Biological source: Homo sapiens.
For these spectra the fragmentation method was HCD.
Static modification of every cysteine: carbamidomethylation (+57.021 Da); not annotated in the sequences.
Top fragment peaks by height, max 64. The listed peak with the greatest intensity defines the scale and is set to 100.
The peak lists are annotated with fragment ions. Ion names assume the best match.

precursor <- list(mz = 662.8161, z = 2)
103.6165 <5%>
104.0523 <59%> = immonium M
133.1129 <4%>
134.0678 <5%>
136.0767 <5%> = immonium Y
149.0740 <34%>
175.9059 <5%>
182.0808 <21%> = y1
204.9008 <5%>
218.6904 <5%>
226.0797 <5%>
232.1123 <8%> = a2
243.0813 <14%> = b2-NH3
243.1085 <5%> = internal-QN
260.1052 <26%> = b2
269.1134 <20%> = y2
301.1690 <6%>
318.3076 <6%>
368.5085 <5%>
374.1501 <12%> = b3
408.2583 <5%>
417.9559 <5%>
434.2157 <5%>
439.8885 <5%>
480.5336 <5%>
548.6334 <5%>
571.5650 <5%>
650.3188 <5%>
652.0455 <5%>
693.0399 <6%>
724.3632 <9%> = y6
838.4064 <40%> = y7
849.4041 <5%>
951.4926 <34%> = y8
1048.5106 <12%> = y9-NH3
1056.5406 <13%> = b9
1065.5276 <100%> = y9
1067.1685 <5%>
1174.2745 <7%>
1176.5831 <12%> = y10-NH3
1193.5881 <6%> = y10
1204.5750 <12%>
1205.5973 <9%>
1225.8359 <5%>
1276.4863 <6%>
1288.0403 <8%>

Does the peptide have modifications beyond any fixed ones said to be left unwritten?
No.

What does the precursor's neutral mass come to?
1323.618 Da, found by subtracting 1.00728 from the m/z and multiplying the difference by 2.

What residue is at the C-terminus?
Y (tyrosine).

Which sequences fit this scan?
MQNLNDRLASY - 0.99

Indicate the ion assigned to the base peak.
Assignment for m/z 1065.5276: y9, i.e. the last 9 residues (NLNDRLASY), charge 1+.

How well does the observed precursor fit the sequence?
-4.9 ppm, based on a calculated m/z of 662.8193.